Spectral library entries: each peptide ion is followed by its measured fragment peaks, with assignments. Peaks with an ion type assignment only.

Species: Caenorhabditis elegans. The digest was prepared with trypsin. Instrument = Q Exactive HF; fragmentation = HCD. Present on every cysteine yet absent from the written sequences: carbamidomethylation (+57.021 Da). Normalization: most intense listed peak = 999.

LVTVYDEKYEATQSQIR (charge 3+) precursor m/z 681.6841
<pre>
173.129;208 int. VT-CO
175.118;112 y1+
185.165;999 a2+
201.124;114 int. VT
213.160;344 b2+
279.099;94 int. YD
408.139;130 int. YDE
503.292;123 y4+
676.840;125 y11++
732.403;195 y6+
803.438;367 y7+
815.887;338 y13++
915.944;334 y15++
932.479;351 y8+
1095.542;619 y9+
</pre>
Estimated confidence: 99%

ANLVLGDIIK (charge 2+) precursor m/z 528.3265
<pre>
84.081;32 Imm-K-NH3
86.096;271 Imm-L/I
87.055;12 Imm-N
88.039;10 Imm-D
129.102;47 y1-H2O+
130.086;32 y1-NH3+
147.113;102 y1+
158.092;65 a2+
169.061;184 b2-NH3+
185.165;110 int. LV-CO
186.087;999 b2+
199.181;17 int. II-CO
200.139;64 int. NL-CO
213.160;77 int. LV
227.176;28 int. II
228.134;34 int. NL
242.186;15 y2-H2O+
260.197;146 y2+
271.176;60 a3+
281.161;22 b3-H2O+
282.146;24 b3-NH3+
286.140;181 int. LGD
299.171;356 b3+
326.243;15 int. LVL
327.203;27 int. NLV
370.246;22 a4+
373.281;65 y3+
381.214;27 b4-NH3+
385.208;56 int. VLGD
398.240;35 b4+
399.223;143 int. LGDI
470.297;28 y4-H2O+
488.306;22 y4+
494.299;10 b5-NH3+
545.329;195 y5+
658.413;497 y6+
757.482;300 y7+
870.565;134 y8+
</pre>
Estimated confidence: 99%